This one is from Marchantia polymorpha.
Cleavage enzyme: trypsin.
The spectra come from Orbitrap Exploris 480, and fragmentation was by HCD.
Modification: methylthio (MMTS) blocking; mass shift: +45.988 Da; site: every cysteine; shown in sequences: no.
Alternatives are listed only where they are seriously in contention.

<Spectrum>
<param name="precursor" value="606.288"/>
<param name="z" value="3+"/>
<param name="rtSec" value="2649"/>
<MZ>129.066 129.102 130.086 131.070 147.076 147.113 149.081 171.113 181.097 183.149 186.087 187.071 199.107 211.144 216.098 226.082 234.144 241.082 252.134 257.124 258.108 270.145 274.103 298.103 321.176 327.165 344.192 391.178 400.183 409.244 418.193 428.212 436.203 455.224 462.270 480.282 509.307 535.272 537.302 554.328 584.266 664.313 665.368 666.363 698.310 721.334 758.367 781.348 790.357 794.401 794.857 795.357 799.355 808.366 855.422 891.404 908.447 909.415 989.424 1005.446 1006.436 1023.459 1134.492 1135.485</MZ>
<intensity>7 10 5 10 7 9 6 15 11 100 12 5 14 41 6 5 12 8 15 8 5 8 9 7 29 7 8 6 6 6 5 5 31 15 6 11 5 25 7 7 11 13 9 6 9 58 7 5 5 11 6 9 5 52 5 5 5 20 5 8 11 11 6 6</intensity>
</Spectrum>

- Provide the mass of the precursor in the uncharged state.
  1815.842 Da, calculated as (m/z − 1.00728) × 3.

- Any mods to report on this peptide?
  Modifications to report: none.

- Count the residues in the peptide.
  The peptide is 18 residues long.

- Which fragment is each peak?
  147.113 y1; 234.144 y2; 321.176 y3; 436.203 y4; 535.272 y5; 664.313 y6; 721.334 y7; 808.366 y8; 909.415 y9; 1023.459 y10; 211.144 b2; 409.244 b4; 480.282 b5; 537.302 b6; 794.401 b8; 908.447 b9; 129.102 y1-H2O; 130.086 y1-NH3; 418.193 y4-H2O; 790.357 y8-H2O; 1005.446 y10-H2O; 1006.436 y10-NH3; 1134.492 y11-H2O; 794.857 y16-H2O 2+; 462.270 b5-H2O; 183.149 a2; 509.307 a6; 129.066 internal AG; 171.113 internal PT-CO; 181.097 internal PT-H2O; 186.087 internal GQ; 187.071 internal GE; 199.107 internal PT; 216.098 internal NT; 252.134 internal PTA-H2O; 257.124 internal AGQ; 258.108 internal QE; 270.145 internal PTA; 274.103 internal SGE; 327.165 internal PTAG; 455.224 internal PTAGQ; 584.266 internal PTAGQE; 795.357 y16-H2O 2+ 13C

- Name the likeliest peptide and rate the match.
  PLPTAGQENTSGEVDSSK (confident)

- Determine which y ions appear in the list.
  y1, y2, y3, y4, y5, y6, y7, y8, y9 and y10.

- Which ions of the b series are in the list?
  b2, b4, b5, b6, b8 and b9.

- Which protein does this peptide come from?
  Uncharacterized protein (AXG93_163s1270, A0A176VCA7), residues 242 to 259.

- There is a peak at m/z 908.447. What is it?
  What appears at m/z 908.447 is b9, namely the first 9 residues (PLPTAGQEN), charge 1+.